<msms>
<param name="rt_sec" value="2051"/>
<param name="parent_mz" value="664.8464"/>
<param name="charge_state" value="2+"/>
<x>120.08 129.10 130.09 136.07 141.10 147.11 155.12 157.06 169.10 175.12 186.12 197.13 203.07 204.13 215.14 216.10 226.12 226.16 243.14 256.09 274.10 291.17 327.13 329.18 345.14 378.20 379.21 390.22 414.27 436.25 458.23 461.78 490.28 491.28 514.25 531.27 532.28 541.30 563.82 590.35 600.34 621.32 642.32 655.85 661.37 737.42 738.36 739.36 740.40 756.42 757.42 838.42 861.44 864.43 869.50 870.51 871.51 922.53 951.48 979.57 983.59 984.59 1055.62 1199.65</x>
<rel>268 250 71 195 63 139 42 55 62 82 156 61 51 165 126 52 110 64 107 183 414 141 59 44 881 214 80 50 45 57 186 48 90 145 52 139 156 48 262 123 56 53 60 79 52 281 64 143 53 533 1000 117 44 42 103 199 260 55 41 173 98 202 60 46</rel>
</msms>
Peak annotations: 120.08 imm(F) | 129.10 y1-H2O+ | 130.09 y1-NH3+ | 147.11 y1+ | 186.12 y2-H2O+ | 203.07 b2+ | 204.13 y2+ | 291.17 y3+ | 378.20 y4+ | 390.22 int. FGK(+57.02) | 461.78 y8++ | 490.28 y9++ | 491.28 y5+ | 563.82 y10++ | 590.35 y6+ | 621.32 y11++ | 655.85 parent-H2O++ | 737.42 y7+ | 838.42 b7+ | 922.53 y8+ | 951.48 b8+ | 979.57 y9+
Likeliest peptide: SDFGK(+57.02)FVLSSGK
How sure: probable
Could also be: none close
Formula: C60H93N15O19; Error: +0.8 ppm; Taxon: Mus musculus; Precursor neutral mass: 1327.678 Da

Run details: organism=Mus musculus. Sample details: material: liver; extract: carbamyl-lysine peptide immunoenrichment. The proteins were cleaved with trypsin. The spectra come from Orbitrap Fusion Lumos, and fragmentation was by HCD.